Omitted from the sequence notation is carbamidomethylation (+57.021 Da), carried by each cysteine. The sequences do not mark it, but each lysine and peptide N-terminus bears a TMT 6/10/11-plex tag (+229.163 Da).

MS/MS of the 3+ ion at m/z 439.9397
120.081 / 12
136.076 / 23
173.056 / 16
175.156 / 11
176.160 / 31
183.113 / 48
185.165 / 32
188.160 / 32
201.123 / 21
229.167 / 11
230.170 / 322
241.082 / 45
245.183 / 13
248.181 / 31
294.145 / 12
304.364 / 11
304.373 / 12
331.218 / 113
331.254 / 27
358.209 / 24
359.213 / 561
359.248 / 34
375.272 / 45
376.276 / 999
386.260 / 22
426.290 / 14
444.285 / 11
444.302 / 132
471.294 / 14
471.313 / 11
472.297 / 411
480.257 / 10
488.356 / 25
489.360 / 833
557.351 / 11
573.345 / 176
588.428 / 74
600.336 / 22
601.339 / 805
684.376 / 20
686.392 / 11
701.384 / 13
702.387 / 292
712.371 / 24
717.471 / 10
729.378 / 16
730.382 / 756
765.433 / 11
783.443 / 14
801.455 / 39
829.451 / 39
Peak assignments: {"y1": 376.276, "y2": 489.360, "y2(2+)": 245.183, "y3": 588.428, "y4": 717.471, "b1": 359.213, "b2": 472.297, "b3": 601.339, "b4": 730.382, "b5": 829.451, "y1-17": 359.248, "y6-18(2+)": 471.294, "b4-18": 712.371, "a1": 331.218, "a2": 444.302, "a3": 573.345, "a4": 702.387, "a5": 801.455, "cleaved tag": 230.170}
Putative peptide: ELEEVLK, fair, 70%; or ELEEVIK, speculative, 25%
The sequence fits with Ile and with Leu.
Measured neutral mass: 1316.797 Da

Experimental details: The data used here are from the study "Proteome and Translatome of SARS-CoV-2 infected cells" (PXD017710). The sample was sourced from Homo sapiens. Human cells were infected with SARS-CoV-2 and their proteome and translatome were profiled at 2, 6, 10 and 24 hours after infection. Samples were multiplexed with TMT labelling, with a bridge channel of control sample, and the pooled multiplex was fractionated by high-pH reversed-phase chromatography. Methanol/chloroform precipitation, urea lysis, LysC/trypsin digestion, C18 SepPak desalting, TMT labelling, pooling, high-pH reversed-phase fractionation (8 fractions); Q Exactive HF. Experimental condition: run type: fraction series; material: cells; fraction: 2. Enzymatic digestion was performed using trypsin. Acquisition: HCD on Q Exactive HF.